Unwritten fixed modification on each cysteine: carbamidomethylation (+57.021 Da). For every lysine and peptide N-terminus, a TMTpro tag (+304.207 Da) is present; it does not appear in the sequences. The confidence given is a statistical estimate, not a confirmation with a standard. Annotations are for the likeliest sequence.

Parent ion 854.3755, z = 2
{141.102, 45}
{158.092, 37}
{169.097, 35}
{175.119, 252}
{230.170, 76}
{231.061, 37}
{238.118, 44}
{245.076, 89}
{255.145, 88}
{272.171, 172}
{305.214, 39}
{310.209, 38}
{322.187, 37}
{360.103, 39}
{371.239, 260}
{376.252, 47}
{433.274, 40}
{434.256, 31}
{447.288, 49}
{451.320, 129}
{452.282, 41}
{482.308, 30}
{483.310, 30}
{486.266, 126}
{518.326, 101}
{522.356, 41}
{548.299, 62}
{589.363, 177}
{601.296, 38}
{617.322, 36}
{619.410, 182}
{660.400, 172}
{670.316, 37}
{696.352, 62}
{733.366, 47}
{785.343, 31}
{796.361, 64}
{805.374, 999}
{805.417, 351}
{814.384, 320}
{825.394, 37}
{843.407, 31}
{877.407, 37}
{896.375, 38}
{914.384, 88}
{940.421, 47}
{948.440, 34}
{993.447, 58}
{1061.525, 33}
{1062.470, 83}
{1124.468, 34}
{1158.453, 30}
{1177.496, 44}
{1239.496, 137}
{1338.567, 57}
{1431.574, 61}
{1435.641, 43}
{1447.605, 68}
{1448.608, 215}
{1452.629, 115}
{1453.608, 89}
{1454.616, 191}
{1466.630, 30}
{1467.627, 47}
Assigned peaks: 175.12 y(1), 733.37 y(6), 993.45 y(8), 433.27 b(1), 548.30 b(2), 158.09 y(1)-17, 1062.47 y(9)-98, 1177.50 y(10)-98, 617.32 b(3)-98, 877.41 b(5)-98, 948.44 b(6)-98, 1061.53 b(7)-98, 1435.64 b(10)-98, 305.21 cleaved tag
Suggested sequence: QDS(+79.97)MEALQMDR (secure, 99%)
Error: +2.0 ppm | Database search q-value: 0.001 | Measured neutral mass: 1706.736 Da

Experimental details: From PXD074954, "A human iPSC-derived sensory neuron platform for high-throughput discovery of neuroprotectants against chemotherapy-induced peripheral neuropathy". Source species: Homo sapiens. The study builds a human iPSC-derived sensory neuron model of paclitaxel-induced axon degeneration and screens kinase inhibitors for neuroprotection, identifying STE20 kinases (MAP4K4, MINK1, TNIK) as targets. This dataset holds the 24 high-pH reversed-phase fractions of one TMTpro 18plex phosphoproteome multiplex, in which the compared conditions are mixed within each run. Recorded for this sample: run type: fraction series; extract: Fe-NTA phosphopeptide enrichment; fraction: 17. Protease: trypsin. The spectra come from Orbitrap Ascend, and fragmentation was by HCD.